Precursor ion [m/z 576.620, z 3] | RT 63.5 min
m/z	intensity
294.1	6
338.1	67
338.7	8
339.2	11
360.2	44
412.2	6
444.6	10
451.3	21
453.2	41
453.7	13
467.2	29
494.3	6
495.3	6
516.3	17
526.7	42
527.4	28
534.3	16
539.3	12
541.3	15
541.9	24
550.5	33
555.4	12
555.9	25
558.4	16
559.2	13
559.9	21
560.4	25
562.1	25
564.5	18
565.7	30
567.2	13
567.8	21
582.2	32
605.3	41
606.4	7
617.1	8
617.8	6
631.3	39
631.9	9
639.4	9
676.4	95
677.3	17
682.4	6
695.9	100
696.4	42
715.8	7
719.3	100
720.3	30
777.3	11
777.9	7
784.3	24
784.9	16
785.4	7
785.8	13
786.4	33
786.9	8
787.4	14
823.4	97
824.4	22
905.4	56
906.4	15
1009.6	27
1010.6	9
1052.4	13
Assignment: (tmtpro)-AASAAFWHDEYR (confidence 99%)
PTMs: a TMTpro tag on the N-terminus
Molecular formula: C73[13C]7H111N19[15N]2O22
Source protein: 3-hydroxyisobutyryl-CoA hydrolase (KY5_0408, A0A291Q1R3)
Organism: Streptomyces formicae
Neutral mass: 1726.838 Da
Residues whose order the peaks leave open: A1-S3
Ions assigned:
294.1	6	?
338.1	67	y2
338.7	8	?
339.2	11	?
360.2	44	y5^2
412.2	6	b6^2
444.6	10	?
451.3	21	?
453.2	41	y6^2
453.7	13	?
467.2	29	y3
494.3	6	?
495.3	6	?
516.3	17	b3-18
526.7	42	y7^2
527.4	28	?
534.3	16	b3
539.3	12	?
541.3	15	?
541.9	24	?
550.5	33	?
555.4	12	?
555.9	25	?
558.4	16	?
559.2	13	?
559.9	21	?
560.4	25	?
562.1	25	y8^2
564.5	18	?
565.7	30	?
567.2	13	?
567.8	21	?
582.2	32	y4
605.3	41	b4
606.4	7	b4 iso1
617.1	8	?
617.8	6	?
631.3	39	b9^2
631.9	9	?
639.4	9	?
676.4	95	b5
677.3	17	b5 iso1
682.4	6	?
695.9	100	b10^2
696.4	42	?
715.8	7	?
719.3	100	y5
720.3	30	y5 iso1
777.3	11	b11^2
777.9	7	?
784.3	24	?
784.9	16	?
785.4	7	?
785.8	13	?
786.4	33	?
786.9	8	?
787.4	14	?
823.4	97	b6
824.4	22	b6 iso1
905.4	56	y6
906.4	15	y6 iso1
1009.6	27	b7
1010.6	9	b7 iso1
1052.4	13	y7

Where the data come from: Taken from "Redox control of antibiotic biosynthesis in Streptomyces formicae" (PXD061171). Sample organism: Streptomyces formicae. Sample details: material: whole-cell biomass; medium: SFM agar; time: 5 days growth. The digestion used trypsin. The instrument in this experiment was Orbitrap Eclipse; ions were fragmented by CID. Fragment masses are of low resolution, good to about 0.5 m/z.